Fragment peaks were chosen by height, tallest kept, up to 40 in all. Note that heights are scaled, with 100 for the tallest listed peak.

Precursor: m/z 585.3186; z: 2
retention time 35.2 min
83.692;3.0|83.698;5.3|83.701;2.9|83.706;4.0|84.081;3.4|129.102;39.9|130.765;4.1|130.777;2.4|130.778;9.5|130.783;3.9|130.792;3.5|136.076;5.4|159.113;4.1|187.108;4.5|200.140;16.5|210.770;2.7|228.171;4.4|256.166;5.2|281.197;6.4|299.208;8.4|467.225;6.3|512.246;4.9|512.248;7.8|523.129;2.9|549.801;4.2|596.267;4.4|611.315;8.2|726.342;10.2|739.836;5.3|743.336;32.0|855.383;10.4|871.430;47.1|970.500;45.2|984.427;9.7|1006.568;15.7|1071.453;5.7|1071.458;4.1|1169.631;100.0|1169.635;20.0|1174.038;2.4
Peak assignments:
- precursor, 1169.631
- y(6), 871.430
- y(7), 970.500
- y(5), 743.336
- b(2), 200.140
- b(3), 299.208
- b(3)-H2O, 281.197
- y(3), 467.225
- imm Y, 136.076
- y(4), 596.267
- y(8)++, 549.801
- imm K-NH3, 84.081
Candidate sequences: {"AKVKFEERY": "very strong"}
Modifications: none
Intensity explained: 57%
Bonds covered: 6 of 8
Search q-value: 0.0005
Source protein: Large ribosomal subunit protein eL27 (RPL27, P61353)
Observed mass: 1168.623 Da
Likely interfering peptide: VSEEDVSSRY [z=2] - b(2) 187.108, y(4) 512.246, y(5) 611.315, y(6) 726.342, y(7) 855.383, y(8) 984.427, y(9) 1071.458

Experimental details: The sample material stems from Homo sapiens. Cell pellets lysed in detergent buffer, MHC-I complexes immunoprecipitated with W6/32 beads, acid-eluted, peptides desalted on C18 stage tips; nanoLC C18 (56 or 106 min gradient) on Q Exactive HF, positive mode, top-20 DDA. Prep note: protease digestion skipped. These spectra were measured on Q Exactive HF.